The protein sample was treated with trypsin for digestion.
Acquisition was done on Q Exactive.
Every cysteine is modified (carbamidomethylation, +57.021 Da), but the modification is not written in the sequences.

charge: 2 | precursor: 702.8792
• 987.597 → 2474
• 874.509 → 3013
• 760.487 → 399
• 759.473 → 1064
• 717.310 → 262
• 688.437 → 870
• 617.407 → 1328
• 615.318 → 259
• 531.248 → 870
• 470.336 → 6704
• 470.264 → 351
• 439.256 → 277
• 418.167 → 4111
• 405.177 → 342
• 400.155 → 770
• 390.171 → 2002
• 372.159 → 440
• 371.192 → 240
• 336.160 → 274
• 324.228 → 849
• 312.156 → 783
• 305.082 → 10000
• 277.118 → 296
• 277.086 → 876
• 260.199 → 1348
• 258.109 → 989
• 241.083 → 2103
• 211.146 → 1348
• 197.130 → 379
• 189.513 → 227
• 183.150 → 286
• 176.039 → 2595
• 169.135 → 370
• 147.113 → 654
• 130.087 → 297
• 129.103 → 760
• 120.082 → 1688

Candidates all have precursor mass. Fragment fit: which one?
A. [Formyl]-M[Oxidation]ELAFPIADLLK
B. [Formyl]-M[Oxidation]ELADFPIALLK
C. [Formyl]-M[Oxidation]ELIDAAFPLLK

Chosen: C ([Formyl]-M[Oxidation]ELIDAAFPLLK). Match counts for b and y ions: 6 for A, 6 for B and 13 for C.

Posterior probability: 90%
Annotated peaks: F immonium at 120.082, y1-H2O at 129.103, y1-NH3 at 130.087, y1 at 147.113, b1 at 176.039, int(PL-CO) at 183.150, int(PL) at 211.146, b2-CH4SO at 241.083, int(DAA) at 258.109, y2 at 260.199, a2 at 277.086, b2 at 305.082, int(PLL) at 324.228, int(IDAA) at 371.192, a3 at 390.171, b3-H2O at 400.155, int(DAAF) at 405.177, b3 at 418.167, y4 at 470.336, b4 at 531.248, y5 at 617.407, y6 at 688.437, b6 at 717.310, y7 at 759.473, y8 at 874.509, y9 at 987.597